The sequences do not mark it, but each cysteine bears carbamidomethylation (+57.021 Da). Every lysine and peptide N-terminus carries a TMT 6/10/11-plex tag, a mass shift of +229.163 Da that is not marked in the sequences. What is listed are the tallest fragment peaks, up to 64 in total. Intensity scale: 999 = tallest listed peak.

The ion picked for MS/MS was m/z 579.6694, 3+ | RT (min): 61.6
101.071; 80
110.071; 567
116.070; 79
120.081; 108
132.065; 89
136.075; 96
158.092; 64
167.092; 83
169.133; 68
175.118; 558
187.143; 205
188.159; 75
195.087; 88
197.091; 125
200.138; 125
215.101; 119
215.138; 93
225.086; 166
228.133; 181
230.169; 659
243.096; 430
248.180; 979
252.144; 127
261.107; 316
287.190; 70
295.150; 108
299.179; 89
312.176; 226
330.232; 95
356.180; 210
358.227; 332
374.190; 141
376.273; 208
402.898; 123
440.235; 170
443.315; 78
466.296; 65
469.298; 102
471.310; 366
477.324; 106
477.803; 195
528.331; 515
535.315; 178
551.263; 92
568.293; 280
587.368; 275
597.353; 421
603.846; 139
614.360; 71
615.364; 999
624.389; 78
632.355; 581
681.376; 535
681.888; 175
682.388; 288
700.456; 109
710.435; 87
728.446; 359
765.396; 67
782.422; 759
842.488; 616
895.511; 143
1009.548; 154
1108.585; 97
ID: GALGSLNITLQQHR
Estimated confidence: confident
Modified residues: only the fixed ones
Chemical formula: C72[13C]4H130N23[15N]O22
Mass error: -1.9 ppm
Explained intensity: 62%
Backbone bonds with an ion: 13 of 13
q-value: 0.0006
Protein's organism: Mus musculus
Measured neutral mass: 1735.986 Da
Order taken from the database: none
Fragment annotation: 615.364 (b5), 782.422 (y6), 230.169 (intact tag), 842.488 (b7), 110.071 (Imm-H), 175.118 (y1), 681.376 (y5), 528.331 (b4), 597.353 (b5-H2O), 471.310 (b3), 728.446 (b6), 358.227 (b2), 568.293 (y4), 587.368 (a5), 312.176 (y2), 187.143 (int(IT-CO)), 228.133 (int(LN)), 440.235 (y3), 1009.548 (y8), 895.511 (y7), 200.138 (int(LN-CO)), 700.456 (a6), 295.150 (y2-NH3), 330.232 (a2), 215.138 (int(IT)), 551.263 (y4-NH3), 710.435 (b6-H2O), 101.071 (Imm-Q), 443.315 (a3), 287.190 (b1), 765.396 (y6-NH3), 158.092 (y1-NH3)

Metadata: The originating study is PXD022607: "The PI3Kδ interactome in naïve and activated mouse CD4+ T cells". The sample derives from Mus musculus. Recorded for this sample: material: CD4+ T cell blasts; extract: streptavidin affinity purification; mixed: p110δ-AviTag vs control pull-down, unstimulated vs TCR-stimulated. The protease here was trypsin. For these measurements the instrument was Q Exactive Plus and fragmentation was done by HCD.